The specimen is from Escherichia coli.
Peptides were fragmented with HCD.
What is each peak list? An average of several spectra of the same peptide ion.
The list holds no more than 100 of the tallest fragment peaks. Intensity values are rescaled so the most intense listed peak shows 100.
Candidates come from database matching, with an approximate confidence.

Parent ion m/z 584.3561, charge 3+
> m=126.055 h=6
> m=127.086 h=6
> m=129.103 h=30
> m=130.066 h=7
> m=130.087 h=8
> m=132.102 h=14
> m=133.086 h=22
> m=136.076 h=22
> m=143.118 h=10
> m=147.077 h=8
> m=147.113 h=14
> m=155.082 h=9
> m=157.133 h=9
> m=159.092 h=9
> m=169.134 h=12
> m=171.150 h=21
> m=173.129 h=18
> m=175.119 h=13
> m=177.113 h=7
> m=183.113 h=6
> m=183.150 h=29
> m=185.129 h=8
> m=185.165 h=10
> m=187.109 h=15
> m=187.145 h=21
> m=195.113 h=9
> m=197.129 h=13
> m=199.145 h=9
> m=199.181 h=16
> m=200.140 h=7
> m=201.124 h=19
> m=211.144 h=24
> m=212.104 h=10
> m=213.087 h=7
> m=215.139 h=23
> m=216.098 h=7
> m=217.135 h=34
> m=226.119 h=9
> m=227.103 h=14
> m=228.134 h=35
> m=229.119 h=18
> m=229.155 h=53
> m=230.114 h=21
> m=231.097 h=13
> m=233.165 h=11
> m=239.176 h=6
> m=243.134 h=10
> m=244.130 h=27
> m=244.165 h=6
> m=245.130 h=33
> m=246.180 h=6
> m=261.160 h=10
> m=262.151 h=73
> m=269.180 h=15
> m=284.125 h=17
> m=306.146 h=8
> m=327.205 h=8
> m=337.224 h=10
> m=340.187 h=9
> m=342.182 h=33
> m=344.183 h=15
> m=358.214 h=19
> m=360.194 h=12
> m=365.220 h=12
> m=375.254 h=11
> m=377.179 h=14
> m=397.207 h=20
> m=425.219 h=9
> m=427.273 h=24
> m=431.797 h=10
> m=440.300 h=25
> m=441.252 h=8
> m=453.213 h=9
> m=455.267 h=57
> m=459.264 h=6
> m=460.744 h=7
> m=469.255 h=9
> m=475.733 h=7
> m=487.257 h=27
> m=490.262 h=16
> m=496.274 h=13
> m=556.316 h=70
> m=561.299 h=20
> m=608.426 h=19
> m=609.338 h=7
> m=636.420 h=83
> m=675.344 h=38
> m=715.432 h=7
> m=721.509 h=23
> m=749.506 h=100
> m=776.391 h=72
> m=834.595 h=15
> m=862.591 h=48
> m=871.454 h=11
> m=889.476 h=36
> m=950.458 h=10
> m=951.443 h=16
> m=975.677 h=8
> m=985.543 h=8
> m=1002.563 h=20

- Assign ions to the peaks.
  175.119 y1 +R
262.151 y2 +S
377.179 y3 +D
490.262 y4 +L
561.299 y5 +A
675.344 y6 +N
776.391 y7 +T
889.476 y8 +L
1002.563 y9 +L
440.300 b4
269.180 b5++ +P
636.420 b6 +V
749.506 b7 +I
375.254 b7++
862.591 b8 +L
431.797 b8++
975.677 b9 +L
871.454 y8-H2O
985.543 y9-NH3
127.086 b2-NH3++
608.426 a6
721.509 a7
834.595 a8

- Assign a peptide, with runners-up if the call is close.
  #1 RLGIPVILLTNALDSR: 99%

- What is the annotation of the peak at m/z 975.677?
  The peak at m/z 975.677 is b9: the first 9 residues (RLGIPVILL), charge 1+.